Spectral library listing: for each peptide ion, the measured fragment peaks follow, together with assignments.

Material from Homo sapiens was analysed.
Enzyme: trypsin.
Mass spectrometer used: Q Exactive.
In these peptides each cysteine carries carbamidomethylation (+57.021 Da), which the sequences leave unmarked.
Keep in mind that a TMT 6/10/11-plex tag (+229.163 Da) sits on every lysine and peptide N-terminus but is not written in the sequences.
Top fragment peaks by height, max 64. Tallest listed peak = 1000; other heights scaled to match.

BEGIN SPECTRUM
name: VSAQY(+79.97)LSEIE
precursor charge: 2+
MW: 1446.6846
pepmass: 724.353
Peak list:
102.055; 11 immonium E
148.060; 31 y1
183.113; 15
195.877; 12
196.836; 14
199.071; 39 int. SE-H2O
215.139; 23
216.042; 118 immonium Y(ph)
217.082; 45 int. SE
234.248; 16
242.817; 15
243.133; 23 y2-H2O
261.144; 150 y2
264.664; 20
290.157; 21
329.244; 54 b1
330.165; 28 int. LSE
372.176; 29 y3-H2O
416.276; 36 b2
426.141; 70
429.704; 205
431.221; 39
449.035; 46
465.787; 49
467.107; 44
487.312; 69 b3
520.757; 62
529.761; 62
615.371; 576 b4
616.804; 69
858.400; 1000 b5
971.481; 665 b6
1040.504; 324 b7-H2O
1187.554; 812 b8
END SPECTRUM
Certainty: 0.99